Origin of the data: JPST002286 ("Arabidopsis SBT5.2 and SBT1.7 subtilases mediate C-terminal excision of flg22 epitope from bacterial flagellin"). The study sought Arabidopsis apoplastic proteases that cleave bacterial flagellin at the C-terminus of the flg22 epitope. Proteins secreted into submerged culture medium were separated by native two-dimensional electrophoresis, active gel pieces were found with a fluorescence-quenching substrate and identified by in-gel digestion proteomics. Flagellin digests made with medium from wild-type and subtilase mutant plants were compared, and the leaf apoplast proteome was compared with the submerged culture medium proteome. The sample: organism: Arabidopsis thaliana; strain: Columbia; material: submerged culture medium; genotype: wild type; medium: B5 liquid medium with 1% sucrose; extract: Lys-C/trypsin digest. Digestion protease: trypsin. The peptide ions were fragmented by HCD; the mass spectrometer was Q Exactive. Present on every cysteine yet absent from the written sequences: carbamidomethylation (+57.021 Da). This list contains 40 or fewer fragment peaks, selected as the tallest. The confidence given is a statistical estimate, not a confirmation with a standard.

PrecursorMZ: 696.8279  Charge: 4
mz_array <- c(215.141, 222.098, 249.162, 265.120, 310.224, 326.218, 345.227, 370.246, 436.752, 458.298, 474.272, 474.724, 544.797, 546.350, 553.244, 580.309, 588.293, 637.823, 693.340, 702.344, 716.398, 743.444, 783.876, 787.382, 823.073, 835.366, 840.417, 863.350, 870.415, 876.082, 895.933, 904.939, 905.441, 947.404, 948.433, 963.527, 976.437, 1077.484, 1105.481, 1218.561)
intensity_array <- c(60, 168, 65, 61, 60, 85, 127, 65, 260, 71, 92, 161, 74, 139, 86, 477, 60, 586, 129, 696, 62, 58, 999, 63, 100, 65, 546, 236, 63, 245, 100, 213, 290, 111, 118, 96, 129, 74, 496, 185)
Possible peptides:
1) SACLRDCLELYEDATDRLEEAVR: 99%
Mods: only the fixed ones
Theoretical neutral mass: 2783.2854 Da
Precursor error: -1.1 ppm
Neutral mass: 2783.282 Da
Order not shown by the fragments: S1-A2, C3-R5, D6-C7, A14-D16, L18-E19, A21-R23
Labelled peaks:
ion	m/z
y13++	783.876
y12++	702.344
y11++	637.823
y14++	840.417
b9+	1105.481
y10++	580.309
y15++ isotope	905.441
y7++	436.752
y21+++	876.082
b7+	863.350
y15++	904.939
b10+	1218.561
b8+	976.437
y12-H2O++	693.340
y3+	345.227
y15-H2O++	895.933
y4+	474.272
b9++	553.244
a9+	1077.484
y6+	716.398
b5+	588.293